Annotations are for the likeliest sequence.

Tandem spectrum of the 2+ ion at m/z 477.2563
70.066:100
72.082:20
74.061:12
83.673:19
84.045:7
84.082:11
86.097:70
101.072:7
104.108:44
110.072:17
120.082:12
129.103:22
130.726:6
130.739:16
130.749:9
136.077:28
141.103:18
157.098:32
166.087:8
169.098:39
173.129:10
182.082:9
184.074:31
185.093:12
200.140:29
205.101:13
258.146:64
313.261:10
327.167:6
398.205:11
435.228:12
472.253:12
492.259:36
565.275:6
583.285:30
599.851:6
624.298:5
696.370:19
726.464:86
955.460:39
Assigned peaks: 258.15 y3; 185.09 b2; 327.17 b4; 398.21 b5; 583.29 b7; 696.37 b8; 565.28 b7-H2O; 157.10 a2; 70.07 immonium P; 84.05 immonium Q-NH3; 86.10 immonium L/I; 101.07 immonium Q
First choice: SPAAAGQIPAA
Posterior probability: 99%
Modifications: none; Formula: C41H68N12O14; From protein: Angiomotin (AMOT, Q4VCS5); Position in protein: 940-950; Taxon: Homo sapiens; Stretches of unproven order: S1-P2, G6-Q7, P9-A11

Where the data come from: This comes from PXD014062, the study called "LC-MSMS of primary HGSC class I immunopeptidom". The sample under study is from Homo sapiens. Recorded for this sample: material: ovarian tumor tissue; clinical group: high-grade serous ovarian carcinoma; extract: MHC class I immunoprecipitated peptides (W6/32). Enzyme field: none; sample not digested. The instrument in this experiment was Q Exactive HF.